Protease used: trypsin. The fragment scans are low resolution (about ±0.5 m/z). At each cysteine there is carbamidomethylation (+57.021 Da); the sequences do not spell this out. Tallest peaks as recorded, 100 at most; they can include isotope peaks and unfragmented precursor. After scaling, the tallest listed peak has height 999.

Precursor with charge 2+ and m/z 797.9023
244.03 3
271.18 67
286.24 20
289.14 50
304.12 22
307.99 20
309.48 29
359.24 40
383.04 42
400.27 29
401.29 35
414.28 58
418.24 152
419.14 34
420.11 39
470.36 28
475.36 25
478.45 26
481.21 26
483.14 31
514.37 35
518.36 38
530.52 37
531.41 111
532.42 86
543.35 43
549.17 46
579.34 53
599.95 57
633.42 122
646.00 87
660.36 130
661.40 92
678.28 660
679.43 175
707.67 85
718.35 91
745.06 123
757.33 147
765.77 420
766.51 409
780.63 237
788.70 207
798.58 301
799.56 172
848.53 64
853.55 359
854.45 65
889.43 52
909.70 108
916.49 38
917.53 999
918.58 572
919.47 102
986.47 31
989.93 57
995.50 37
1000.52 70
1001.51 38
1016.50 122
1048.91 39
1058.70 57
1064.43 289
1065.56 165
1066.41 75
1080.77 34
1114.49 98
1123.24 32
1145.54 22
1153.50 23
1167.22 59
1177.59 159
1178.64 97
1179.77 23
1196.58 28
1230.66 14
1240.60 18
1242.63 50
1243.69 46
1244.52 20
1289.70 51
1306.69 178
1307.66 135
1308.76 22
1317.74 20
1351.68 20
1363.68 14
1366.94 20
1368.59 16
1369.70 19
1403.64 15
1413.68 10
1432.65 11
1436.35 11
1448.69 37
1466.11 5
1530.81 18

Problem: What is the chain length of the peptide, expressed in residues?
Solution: A total of 13 residues.

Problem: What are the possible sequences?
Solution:
1) CKELFPIQM[Oxidation]EGVK - almost certain, 99%

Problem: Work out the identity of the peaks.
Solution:
917.53 → y8
678.28 → b5
918.58 → y8 M+1
1064.43 → y9
788.70 → p-H2O++
1306.69 → y11
679.43 → b5 M+1
1065.56 → y9 M+1
1177.59 → y10
418.24 → b3
757.33 → b6-H2O
1307.66 → y11 M+1
660.36 → b5-H2O
1016.50 → b8
531.41 → b4
1178.64 → y10 M+1
718.35 → y12++
271.18 → b2-H2O
414.28 → y4-H2O
579.34 → y5
1289.70 → y11-NH3
289.14 → b2
1448.69 → b12
401.29 → b3-NH3
514.37 → b4-NH3
419.14 → b3 M+1
400.27 → b3-H2O
1145.54 → b9-H2O

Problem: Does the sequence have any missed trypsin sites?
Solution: Yes, 1; the enzyme did not cut after K2.

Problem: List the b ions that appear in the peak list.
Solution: b2, b3, b4, b5, b8 and b12.

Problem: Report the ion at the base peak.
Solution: m/z 917.53 is y8: the last 8 residues (PIQMEGVK), charge 1+.